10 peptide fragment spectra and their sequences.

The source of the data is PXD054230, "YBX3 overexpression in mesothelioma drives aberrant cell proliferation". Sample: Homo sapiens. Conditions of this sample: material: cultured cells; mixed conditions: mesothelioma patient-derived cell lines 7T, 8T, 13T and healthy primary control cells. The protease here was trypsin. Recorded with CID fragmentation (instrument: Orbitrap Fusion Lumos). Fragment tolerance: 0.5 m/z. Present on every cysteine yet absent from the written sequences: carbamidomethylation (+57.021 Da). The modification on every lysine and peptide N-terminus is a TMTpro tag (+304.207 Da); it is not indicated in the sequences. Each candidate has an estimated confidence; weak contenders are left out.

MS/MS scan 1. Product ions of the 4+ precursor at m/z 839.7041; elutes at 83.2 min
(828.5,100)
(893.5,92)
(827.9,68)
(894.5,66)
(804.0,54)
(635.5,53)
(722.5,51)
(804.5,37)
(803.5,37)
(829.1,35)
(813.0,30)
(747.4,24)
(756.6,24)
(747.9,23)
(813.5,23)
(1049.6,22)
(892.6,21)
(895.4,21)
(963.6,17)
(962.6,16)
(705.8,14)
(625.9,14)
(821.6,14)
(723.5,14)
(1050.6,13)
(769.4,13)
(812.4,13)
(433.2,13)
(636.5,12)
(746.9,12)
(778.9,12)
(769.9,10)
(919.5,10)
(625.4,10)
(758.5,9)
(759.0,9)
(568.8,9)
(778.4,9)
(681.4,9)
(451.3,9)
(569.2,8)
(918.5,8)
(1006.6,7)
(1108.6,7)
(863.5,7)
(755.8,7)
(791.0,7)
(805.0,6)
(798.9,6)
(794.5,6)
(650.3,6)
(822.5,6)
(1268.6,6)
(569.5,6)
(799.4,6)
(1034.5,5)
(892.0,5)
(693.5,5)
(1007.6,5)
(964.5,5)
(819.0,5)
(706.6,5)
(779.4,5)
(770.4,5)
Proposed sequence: QPSWDPSPVSSTVPAPSPLSAAAVSPSK [probable]
Fragment ions: 433.2 b1, 451.3 y1, 635.5 y3, 636.5 y3+i, 722.5 y4, 723.5 y4+i, 758.5 y13²⁺, 803.5 b4, 821.6 y5, 822.5 y5+i, 892.0 y16²⁺, 892.6 y6, 918.5 b5, 963.6 y7, 964.5 y7+i, 1034.5 y8

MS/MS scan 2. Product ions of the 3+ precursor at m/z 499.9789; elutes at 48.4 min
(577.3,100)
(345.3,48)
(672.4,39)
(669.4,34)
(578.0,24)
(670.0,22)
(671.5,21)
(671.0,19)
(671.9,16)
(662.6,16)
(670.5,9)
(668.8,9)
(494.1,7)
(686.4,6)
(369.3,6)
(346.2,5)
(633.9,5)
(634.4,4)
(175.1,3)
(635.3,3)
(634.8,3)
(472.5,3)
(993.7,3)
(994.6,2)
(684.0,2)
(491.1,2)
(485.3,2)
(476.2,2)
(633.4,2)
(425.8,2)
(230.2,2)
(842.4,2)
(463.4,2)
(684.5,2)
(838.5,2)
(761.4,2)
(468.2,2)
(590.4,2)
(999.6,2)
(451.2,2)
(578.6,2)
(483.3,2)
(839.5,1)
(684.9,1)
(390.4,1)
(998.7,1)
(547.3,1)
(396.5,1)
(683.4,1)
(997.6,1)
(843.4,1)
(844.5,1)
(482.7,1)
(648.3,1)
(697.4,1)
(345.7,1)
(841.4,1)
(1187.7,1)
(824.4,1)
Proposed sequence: KLTSDLGR [confident]
Fragment ions: 175.1 y1, 345.3 y3, 369.3 b1²⁺, 425.8 b2²⁺, 476.2 b3²⁺, 494.1 p-H2O³⁺, 577.3 b5²⁺, 633.9 b6²⁺, 662.6 b7²⁺

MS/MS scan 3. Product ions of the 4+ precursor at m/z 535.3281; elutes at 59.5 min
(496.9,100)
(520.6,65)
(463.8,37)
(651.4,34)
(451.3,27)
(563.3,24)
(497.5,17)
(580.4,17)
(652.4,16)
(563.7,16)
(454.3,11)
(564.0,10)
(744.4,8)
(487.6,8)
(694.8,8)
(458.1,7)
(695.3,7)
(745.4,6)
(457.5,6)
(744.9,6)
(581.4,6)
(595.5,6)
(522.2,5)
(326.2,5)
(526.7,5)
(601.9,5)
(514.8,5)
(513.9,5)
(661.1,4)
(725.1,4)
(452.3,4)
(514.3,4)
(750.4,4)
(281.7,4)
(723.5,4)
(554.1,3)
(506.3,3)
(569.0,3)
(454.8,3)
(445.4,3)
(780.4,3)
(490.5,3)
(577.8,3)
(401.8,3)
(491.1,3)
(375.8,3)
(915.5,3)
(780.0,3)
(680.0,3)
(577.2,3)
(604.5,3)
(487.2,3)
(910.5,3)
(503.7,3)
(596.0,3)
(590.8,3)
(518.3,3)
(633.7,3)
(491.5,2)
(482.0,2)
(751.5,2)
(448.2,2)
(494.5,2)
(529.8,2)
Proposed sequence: KHINTWVAEK [probable]
Fragment ions: 451.3 y1, 452.3 y1+i, 463.8 b6³⁺, 496.9 b7³⁺, 520.6 b8³⁺, 563.7 b9³⁺, 580.4 y2, 581.4 y2+i, 651.4 y3, 652.4 y3+i, 744.4 b7²⁺

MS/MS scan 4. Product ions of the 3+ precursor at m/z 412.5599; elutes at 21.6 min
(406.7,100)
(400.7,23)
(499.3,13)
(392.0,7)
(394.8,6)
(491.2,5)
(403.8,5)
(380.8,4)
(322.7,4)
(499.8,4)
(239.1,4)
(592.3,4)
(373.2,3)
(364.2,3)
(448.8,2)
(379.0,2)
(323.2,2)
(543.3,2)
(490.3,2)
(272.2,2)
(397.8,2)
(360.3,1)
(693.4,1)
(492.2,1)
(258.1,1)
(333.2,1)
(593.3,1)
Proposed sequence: THTTSASAR [confident]
Fragment ions: 322.7 b3²⁺, 364.2 b4-H2O²⁺, 373.2 b4²⁺, 406.7 p-H2O³⁺, 491.2 y5, 492.2 y5+i, 543.3 b2, 592.3 y6, 593.3 y6+i, 693.4 y7

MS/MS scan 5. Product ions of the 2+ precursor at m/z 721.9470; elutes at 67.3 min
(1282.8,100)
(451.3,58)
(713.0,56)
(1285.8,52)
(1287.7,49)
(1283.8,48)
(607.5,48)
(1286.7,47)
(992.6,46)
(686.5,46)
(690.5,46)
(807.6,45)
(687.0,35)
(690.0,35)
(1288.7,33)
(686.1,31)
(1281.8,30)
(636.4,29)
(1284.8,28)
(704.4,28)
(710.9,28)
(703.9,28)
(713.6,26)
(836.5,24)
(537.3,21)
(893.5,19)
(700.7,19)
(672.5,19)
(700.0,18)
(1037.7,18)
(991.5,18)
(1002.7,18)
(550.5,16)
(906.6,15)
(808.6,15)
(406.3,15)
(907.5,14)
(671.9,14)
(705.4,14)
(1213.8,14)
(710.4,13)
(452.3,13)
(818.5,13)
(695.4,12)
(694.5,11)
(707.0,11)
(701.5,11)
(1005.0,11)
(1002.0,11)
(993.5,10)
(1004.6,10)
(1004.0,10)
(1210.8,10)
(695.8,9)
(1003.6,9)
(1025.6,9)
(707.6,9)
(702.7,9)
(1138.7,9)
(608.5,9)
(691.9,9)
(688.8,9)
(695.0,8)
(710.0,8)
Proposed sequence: TMVSLGVK [confident]
Fragment ions: 406.3 b1, 451.3 y1, 452.3 y1+i, 537.3 b2, 550.5 y2, 607.5 y3, 608.5 y3+i, 636.4 b3, 695.4 a4, 713.0 p-H2O²⁺, 807.6 y5, 808.6 y5+i, 818.5 b5-H2O, 836.5 b5, 893.5 b6, 906.6 y6, 992.6 b7, 993.5 b7+i, 1037.7 y7

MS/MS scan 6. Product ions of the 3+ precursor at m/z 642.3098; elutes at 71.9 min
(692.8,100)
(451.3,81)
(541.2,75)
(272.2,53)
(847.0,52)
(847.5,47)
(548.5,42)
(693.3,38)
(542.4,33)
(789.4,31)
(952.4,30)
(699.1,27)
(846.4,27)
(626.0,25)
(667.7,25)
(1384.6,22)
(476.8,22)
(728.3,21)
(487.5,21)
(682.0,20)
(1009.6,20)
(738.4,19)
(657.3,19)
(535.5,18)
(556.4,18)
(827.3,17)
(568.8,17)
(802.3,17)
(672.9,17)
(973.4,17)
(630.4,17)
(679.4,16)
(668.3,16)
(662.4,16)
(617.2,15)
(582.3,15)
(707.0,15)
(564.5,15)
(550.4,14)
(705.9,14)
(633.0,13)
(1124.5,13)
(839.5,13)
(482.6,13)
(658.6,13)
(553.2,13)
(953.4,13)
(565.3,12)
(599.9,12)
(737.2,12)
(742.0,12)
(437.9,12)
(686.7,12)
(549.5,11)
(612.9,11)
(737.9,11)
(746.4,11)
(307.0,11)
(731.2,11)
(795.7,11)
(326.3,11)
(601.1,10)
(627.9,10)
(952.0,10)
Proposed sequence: VQAWYMDDAPGDPR [probable]
Fragment ions: 272.2 y2, 487.5 y9²⁺, 541.2 y5, 542.4 y5+i, 568.8 y10²⁺, 599.9 b7²⁺, 657.3 b8²⁺, 692.8 b9²⁺, 789.4 b4, 827.3 b12²⁺, 952.4 b5, 953.4 b5+i, 973.4 y9, 1384.6 b9

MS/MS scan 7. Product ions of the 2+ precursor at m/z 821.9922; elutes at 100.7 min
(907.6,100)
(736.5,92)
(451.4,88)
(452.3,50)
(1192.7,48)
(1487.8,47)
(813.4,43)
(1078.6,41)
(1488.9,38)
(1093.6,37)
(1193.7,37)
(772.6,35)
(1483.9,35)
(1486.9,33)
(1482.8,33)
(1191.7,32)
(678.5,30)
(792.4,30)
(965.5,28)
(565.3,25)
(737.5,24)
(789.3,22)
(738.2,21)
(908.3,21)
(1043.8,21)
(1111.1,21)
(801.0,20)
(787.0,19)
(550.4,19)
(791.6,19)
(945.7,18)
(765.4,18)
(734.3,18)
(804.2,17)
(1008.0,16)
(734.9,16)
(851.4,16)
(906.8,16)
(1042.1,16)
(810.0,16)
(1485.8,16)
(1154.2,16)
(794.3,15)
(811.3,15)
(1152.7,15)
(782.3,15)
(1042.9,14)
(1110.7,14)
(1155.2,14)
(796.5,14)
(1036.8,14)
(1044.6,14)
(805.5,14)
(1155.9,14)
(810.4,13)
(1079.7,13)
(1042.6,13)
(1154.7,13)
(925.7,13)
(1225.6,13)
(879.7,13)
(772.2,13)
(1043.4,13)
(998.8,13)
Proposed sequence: FIINDWVK [confident]
Fragment ions: 451.4 y1, 550.4 y2, 565.3 b2, 678.5 b3, 736.5 y3, 737.5 y3+i, 792.4 b4, 813.4 p-H2O²⁺, 851.4 y4, 907.6 b5, 965.5 y5, 1078.6 y6, 1079.7 y6+i, 1093.6 b6, 1191.7 y7, 1192.7 b7, 1193.7 b7+i

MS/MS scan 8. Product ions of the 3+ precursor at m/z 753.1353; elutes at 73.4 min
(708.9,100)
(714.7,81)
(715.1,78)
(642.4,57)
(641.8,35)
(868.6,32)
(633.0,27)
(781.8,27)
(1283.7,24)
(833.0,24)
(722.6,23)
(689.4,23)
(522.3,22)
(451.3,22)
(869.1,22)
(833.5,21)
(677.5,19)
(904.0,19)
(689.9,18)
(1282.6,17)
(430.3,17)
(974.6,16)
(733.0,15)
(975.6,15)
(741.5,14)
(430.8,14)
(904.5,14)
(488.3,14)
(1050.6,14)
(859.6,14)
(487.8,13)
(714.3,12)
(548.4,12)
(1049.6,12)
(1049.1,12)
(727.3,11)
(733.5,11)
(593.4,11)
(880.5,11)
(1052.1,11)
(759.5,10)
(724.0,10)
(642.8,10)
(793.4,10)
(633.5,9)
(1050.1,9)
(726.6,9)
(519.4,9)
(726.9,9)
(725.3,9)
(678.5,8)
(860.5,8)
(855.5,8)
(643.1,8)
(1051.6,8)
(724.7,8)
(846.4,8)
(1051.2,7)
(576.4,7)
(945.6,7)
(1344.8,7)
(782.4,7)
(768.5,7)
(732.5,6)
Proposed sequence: AKTELLLSAEAAK [confident]
Fragment ions: 451.3 y1, 522.3 y2, 593.4 y3, 633.0 b6²⁺, 689.4 b7²⁺, 722.6 y4, 724.0 b8-H2O²⁺, 725.3 y11²⁺, 733.0 b8²⁺, 768.5 b9²⁺, 793.4 y5, 833.0 b10²⁺, 859.6 b11-H2O²⁺, 868.6 b11²⁺, 880.5 y6, 904.0 b12²⁺

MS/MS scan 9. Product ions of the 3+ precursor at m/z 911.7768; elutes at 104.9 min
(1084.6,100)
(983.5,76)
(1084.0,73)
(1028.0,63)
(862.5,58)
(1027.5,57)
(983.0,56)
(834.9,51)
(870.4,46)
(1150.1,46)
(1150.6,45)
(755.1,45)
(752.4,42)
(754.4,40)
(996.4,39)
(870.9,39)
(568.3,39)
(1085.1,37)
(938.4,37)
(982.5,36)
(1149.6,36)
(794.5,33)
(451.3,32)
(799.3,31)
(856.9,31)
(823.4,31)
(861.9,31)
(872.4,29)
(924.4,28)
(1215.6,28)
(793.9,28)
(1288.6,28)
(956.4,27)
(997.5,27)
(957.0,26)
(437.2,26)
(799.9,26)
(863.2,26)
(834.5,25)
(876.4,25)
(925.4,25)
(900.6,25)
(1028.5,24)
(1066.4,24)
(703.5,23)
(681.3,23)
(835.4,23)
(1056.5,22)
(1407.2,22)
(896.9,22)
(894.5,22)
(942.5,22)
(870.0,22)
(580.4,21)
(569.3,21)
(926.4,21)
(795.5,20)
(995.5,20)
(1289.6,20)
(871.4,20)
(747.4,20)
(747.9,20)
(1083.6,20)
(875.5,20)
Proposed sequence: SFVEVNEEGTEAAAATAAIMMMR [probable]
Fragment ions: 437.2 y3, 568.3 y4, 681.3 y5, 752.4 y6, 754.4 b11-H2O²⁺, 799.3 b12²⁺, 823.4 y7, 834.5 b13²⁺, 870.0 b14²⁺, 924.4 y8, 956.4 b16²⁺, 982.5 b17-H2O²⁺, 995.5 y9, 1027.5 b18²⁺, 1066.4 y10, 1084.0 b19²⁺

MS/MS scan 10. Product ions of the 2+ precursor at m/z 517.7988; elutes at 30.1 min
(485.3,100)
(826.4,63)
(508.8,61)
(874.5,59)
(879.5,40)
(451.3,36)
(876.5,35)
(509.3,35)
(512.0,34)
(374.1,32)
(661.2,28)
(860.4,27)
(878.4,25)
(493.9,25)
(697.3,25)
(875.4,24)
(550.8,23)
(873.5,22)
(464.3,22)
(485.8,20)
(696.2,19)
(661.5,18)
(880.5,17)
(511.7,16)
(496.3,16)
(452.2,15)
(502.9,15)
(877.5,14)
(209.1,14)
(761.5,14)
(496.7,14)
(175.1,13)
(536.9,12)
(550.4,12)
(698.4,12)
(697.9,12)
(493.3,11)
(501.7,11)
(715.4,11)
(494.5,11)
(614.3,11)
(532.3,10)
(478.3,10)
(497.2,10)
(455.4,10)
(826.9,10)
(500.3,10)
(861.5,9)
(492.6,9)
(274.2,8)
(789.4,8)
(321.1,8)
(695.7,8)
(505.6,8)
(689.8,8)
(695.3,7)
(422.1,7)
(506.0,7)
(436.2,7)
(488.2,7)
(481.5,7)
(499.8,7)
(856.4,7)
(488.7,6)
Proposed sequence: GAVEGAAR [probable]
Fragment ions: 175.1 y1, 374.1 y4, 508.8 p-H2O²⁺, 532.3 b3, 661.2 b4, 789.4 b6, 860.4 b7, 861.5 b7+i